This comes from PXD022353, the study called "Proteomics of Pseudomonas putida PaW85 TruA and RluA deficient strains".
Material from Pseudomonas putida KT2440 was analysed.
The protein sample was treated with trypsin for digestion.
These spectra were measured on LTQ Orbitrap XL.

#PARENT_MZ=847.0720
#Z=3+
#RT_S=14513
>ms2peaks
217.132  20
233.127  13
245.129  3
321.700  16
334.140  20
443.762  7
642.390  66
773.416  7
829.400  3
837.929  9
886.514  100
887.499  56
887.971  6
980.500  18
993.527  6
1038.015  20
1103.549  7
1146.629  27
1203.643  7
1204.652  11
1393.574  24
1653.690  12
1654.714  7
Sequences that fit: {"ADFMDWVERNEPYPFPAVSIR": 0.90}
Modifications: none
Elemental formula: C117H167N29O33S
Precursor error: -2.4 ppm
Explained intensity: 76%
Backbone bonds with an ion: 8 of 20
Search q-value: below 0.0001
Protein: Gluconate 2-dehydrogenase gamma subunit (PP_3384, Q88HH4)
Organism: Pseudomonas putida
Order not shown by the fragments: A1-F3, W6-V7, R9-E11, P12-Y13, P14-F15, P16-R21
Peak annotations:
m/z 217.132: int. PF-CO
m/z 245.129: int. PF
m/z 321.700: y6²⁺
m/z 334.140: b3
m/z 443.762: y8²⁺
m/z 642.390: y6
m/z 773.416: y13²⁺
m/z 837.929: y14²⁺
m/z 886.514: y8
m/z 980.500: y16²⁺
m/z 1038.015: y17²⁺
m/z 1103.549: y18²⁺
m/z 1146.629: y10
m/z 1393.574: b11
m/z 1653.690: b13